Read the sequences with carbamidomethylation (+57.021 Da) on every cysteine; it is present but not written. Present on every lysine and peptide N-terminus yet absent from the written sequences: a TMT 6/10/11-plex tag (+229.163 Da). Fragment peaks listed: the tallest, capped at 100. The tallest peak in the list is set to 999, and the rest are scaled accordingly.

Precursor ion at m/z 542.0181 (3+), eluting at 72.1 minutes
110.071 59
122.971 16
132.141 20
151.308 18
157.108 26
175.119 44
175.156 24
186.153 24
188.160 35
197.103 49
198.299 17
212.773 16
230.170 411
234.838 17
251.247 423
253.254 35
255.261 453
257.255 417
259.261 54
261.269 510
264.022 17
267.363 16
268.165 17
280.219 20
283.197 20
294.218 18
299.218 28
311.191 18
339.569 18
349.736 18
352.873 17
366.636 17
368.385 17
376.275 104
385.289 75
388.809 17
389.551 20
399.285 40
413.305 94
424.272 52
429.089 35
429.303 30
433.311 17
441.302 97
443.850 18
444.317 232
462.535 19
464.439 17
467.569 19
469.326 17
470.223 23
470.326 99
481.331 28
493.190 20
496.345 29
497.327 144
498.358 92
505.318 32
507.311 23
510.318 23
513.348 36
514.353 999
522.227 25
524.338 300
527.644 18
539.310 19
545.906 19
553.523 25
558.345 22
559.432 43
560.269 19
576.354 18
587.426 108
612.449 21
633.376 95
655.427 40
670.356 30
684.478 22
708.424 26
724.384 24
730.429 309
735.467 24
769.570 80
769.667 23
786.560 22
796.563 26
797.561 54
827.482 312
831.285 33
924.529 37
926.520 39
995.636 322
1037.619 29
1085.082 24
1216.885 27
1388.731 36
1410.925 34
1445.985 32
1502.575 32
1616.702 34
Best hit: KPLPPGAEK (confident)
Modified residues: only the fixed ones
Chemical formula: C67[13C]12H133N14[15N]3O18
Theoretical neutral mass: 1623.0328 Da
Precursor error: -0.2 ppm
Protein: Oxysterol-binding protein 1 (MGAL_10B045262, A0A8B6HD93)
Location: 154-162
Organism: Mytilus galloprovincialis
Neutral mass: 1623.032 Da
Order taken from the database: none
Assignments: 230.170 (whole tag) | 294.218 (b1(2+)) | 376.275 (y1) | 399.285 (b3(2+)) | 505.318 (y2) | 558.345 (y3-18) | 559.432 (a1) | 576.354 (y3) | 587.426 (b1) | 633.376 (y4) | 684.478 (b2) | 730.429 (y5) | 769.570 (a3) | 797.561 (b3) | 827.482 (y6) | 1037.619 (y8)

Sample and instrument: Species sampled: Mytilus galloprovincialis. Sample details: run type: fraction series; material: gills; mixed conditions: control, solvent control (acetone) and TDCPP 10 µg/L at 7 and 28 days; extract: high pH reversed-phase peptide fraction; fraction: fraction 7. Proteins were cut into peptides with trypsin. Spectra were acquired on LTQ Orbitrap Elite.